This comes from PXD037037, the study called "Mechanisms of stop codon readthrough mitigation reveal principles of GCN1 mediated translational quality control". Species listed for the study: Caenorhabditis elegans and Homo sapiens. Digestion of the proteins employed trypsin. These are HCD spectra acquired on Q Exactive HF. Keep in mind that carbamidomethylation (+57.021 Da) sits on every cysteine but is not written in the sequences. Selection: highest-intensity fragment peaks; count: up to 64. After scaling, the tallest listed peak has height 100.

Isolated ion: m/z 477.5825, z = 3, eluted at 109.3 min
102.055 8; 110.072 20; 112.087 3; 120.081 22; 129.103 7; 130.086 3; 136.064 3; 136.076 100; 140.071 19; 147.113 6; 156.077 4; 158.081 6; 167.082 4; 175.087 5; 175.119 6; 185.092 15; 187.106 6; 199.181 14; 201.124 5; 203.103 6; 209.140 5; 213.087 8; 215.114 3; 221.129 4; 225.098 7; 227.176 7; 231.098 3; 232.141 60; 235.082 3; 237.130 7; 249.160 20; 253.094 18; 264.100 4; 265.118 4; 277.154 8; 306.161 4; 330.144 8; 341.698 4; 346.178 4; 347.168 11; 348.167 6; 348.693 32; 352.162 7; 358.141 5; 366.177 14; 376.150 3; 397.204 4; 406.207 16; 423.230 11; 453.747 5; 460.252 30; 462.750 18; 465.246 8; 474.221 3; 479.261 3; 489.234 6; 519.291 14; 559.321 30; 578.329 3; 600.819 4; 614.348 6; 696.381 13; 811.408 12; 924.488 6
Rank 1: ETYLLDHVIDGR 0.99
Elemental formula: C63H99N17O21 | Theoretical neutral mass: 1429.7201 Da | Intensity explained: 76% | Bond coverage: 10 of 11 | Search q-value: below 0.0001 | Neutral mass: 1429.726 Da | Order taken from the database: E1-T2
Ion assignments:
a1	102.055
imm(H)	110.072
imm(R-NH3)	112.087
imm(Y)	136.076
y1	175.119
LL-CO internal	199.181
a2	203.103
b2-H2O	213.087
y2-NH3	215.114
DH-CO internal	225.098
LL internal	227.176
b2	231.098
y2	232.141
YL-CO internal	249.160
DH internal	253.094
TY internal	265.118
YL internal	277.154
y3-NH3	330.144
y3	347.168
y6++	348.693
DHV internal	352.162
LDH internal	366.177
b3-H2O	376.150
y7-H2O++	397.204
y7++	406.207
y8-H2O++	453.747
y4	460.252
y8++	462.750
LDHV internal	465.246
LLDH internal	479.261
b4-H2O	489.234
y9++	519.291
y5	559.321
y10++	600.819
y6	696.381
y7	811.408
y8	924.488